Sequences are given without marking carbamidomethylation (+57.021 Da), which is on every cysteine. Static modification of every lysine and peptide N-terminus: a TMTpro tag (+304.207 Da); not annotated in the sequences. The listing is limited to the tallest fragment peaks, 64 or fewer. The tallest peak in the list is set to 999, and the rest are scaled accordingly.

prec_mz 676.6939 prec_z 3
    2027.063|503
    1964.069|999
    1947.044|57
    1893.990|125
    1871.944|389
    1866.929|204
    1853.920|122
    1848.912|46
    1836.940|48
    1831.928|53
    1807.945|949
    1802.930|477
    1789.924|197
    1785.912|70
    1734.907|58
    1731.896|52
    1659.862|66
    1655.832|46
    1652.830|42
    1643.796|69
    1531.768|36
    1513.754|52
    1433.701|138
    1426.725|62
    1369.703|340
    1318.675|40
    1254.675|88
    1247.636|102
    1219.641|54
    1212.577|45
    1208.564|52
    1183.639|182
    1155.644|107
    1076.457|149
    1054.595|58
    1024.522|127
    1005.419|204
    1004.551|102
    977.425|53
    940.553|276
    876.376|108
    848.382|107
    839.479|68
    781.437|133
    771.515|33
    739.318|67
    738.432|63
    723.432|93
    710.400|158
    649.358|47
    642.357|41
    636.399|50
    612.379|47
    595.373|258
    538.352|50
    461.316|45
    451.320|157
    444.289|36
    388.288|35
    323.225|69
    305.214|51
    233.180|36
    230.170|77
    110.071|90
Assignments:
mz,ion
305.214,tag ion
451.320,y_1
461.316,b_1
538.352,y_2
595.373,y_3
612.379,b_3-NH3
710.400,y_4
781.437,y_5
940.553,b_6-CH4SO
1004.551,b_6
1024.522,y_7
1054.595,b_7-CH4SO
1183.639,b_8-CH4SO
1219.641,a_8
1247.636,b_8
1254.675,b_9-CH4SO
1318.675,b_9
1369.703,b_10-CH4SO
1426.725,b_11-CH4SO
1433.701,b_10
1513.754,b_12-CH4SO
Proposed sequence: RPAM[+15.9949]LDNEADGSK, probability 0.99
Molecular formula: C72[13C]14H144N20[15N]4O29S | Calculated mass: 2027.0603 Da | Precursor mass error: -0.2 ppm | Explained intensity: 29% | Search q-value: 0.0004 | Protein: Ubiquitin carboxyl-terminal hydrolase 7 (Usp7, Q4VSI4) | Taxon: Rattus norvegicus | Neutral mass: 2027.060 Da

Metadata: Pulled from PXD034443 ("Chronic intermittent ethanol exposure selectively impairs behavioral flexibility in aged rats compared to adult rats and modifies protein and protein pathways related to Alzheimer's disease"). The sample derives from Rattus norvegicus. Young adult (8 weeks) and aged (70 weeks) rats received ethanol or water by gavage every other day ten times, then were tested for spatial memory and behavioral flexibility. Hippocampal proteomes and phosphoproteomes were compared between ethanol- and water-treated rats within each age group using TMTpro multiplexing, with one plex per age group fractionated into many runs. Conditions of this sample: material: hippocampus; time: young adult (8 weeks old at start); tmt mix: ethanol gavage and water gavage rats; fraction: 19. The peptides come from proteins digested with trypsin. The peptides were measured on Q Exactive HF.